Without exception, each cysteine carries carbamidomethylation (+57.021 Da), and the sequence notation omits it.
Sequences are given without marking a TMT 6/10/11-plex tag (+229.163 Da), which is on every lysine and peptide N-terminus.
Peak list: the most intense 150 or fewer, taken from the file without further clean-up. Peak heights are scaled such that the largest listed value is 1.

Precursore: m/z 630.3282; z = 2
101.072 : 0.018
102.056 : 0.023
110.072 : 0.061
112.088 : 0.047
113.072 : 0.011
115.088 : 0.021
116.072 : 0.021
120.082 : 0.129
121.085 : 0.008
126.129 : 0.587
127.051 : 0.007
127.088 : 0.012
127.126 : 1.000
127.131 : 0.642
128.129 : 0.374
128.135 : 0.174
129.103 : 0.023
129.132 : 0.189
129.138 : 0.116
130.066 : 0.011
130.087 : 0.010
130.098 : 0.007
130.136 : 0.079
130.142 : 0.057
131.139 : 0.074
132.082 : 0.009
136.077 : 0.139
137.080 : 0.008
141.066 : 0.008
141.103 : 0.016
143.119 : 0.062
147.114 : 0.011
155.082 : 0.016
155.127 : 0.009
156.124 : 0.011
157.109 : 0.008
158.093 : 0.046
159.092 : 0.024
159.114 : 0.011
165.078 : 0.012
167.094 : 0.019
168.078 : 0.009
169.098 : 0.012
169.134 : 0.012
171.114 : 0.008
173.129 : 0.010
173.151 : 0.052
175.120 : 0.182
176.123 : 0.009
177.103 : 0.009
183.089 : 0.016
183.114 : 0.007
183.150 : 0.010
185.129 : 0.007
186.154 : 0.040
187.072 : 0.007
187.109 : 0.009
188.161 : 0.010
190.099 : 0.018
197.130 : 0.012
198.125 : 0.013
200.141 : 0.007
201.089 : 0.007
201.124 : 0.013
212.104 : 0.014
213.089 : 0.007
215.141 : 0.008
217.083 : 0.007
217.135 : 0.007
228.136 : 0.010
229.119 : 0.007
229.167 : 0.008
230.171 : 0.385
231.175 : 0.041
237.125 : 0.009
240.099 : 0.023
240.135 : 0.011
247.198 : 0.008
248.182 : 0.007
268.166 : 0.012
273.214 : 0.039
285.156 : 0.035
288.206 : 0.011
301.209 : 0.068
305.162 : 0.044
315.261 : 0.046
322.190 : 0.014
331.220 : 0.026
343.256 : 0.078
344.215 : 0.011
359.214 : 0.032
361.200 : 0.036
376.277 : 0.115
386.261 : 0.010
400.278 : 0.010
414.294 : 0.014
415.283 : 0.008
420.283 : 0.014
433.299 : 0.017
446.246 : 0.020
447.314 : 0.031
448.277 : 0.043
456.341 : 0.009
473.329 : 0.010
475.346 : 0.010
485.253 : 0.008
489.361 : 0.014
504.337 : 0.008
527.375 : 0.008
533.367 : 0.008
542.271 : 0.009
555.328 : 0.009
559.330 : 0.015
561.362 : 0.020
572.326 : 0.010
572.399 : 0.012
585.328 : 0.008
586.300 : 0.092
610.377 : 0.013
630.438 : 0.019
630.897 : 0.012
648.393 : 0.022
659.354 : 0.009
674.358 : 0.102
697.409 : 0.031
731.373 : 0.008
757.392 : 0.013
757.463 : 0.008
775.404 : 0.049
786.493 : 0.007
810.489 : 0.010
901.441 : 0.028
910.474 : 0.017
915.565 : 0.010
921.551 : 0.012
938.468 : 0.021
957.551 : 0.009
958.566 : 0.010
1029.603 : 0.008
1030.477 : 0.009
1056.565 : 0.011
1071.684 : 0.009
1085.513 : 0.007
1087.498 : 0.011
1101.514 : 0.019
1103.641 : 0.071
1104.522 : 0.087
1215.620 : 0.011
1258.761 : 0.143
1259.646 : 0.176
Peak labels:
175.120,y1
322.190,y2
485.253,y3
586.300,y4
901.441,y7
359.214,b1
446.246,b2
559.330,b3
674.358,b4
775.404,b5
938.468,b6
157.109,y1-H2O
158.093,y1-NH3
305.162,y2-NH3
757.392,b5-H2O
331.220,a1
910.474,a6
1259.646,precursor
102.056,immonium E
112.088,immonium R-NH3
120.082,immonium F
136.077,immonium Y
230.171,intact tag
126.129,reporter
127.126,reporter
127.131,reporter
128.129,reporter
128.135,reporter
129.132,reporter
129.138,reporter
130.136,reporter
130.142,reporter
131.139,reporter
121.085,immonium F iso1
137.080,immonium Y iso1
176.123,y1 iso1
231.175,intact tag iso1
Possible identities: {"ESLDTYFR": 0.99}
Explained intensity: 70% | Backbone bonds with an ion: 7 of 7 | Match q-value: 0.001 | Source protein: Putative Fis-like DNA-binding protein (H16_A0502, Q0KEB9) | Position in protein: 12-19 | Organism: Cupriavidus necator | Stretches of unproven order: none

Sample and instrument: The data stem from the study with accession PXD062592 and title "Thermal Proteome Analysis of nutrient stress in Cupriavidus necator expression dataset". The origin of the sample is Cupriavidus necator H16. Experimental condition: strain: H16; material: cells. The peptides result from digestion with trypsin. Analysis was carried out on Q Exactive. Note that fragments of known charge are reported as if singly charged.